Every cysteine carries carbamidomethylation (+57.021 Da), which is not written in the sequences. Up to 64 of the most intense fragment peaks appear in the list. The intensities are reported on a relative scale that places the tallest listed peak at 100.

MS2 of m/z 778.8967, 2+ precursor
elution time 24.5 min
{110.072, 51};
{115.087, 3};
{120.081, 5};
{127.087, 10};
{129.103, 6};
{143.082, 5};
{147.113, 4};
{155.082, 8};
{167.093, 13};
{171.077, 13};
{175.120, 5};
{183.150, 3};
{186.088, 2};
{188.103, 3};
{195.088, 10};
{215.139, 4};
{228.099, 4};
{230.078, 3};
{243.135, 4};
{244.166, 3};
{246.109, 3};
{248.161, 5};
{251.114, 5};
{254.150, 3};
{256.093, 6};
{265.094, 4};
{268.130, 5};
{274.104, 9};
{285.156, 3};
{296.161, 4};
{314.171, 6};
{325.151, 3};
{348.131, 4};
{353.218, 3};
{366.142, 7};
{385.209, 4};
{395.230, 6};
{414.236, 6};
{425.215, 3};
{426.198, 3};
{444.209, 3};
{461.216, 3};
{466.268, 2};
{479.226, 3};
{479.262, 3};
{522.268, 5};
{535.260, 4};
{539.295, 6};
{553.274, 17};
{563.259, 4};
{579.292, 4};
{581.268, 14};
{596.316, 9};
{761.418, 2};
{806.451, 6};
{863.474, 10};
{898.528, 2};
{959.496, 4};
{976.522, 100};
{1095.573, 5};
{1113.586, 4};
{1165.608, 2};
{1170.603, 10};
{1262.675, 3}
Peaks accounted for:
mz,ion
175.120,y1 +R
539.295,y5
596.316,y6 +G
806.451,y8 +PI
863.474,y9 +G
976.522,y10 +P(+15.99)
1113.586,y11 +H
1170.603,y12 +G
274.104,b3 +DGT
444.209,b5 +LG
581.268,b6 +H
425.215,y4-NH3
522.268,y5-NH3
579.292,y6-NH3
959.496,y10-NH3
256.093,b3-H2O
426.198,b5-H2O
563.259,b6-H2O
246.109,a3
553.274,a6
127.087,internal-GP-CO
143.082,internal-P(+15.99)G-CO
155.082,internal-GP
167.093,internal-GH-CO
171.077,internal-P(+15.99)G
195.088,internal-GH
215.139,internal-TL
251.114,internal-HP(+15.99)
268.130,internal-P(+15.99)GP
325.151,internal-GPP(+15.99)G
110.072,immonium H
Plausible peptides: {"DGTLGHP(+15.99)GPIGPP(+15.99)GPR": "70%"}

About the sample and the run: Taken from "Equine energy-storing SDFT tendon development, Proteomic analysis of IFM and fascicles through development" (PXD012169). Derived from Equus caballus. The sample: material: superficial digital flexor tendon interfascicular matrix. Digestion protease: trypsin. The experiment used Q Exactive as its mass spectrometer.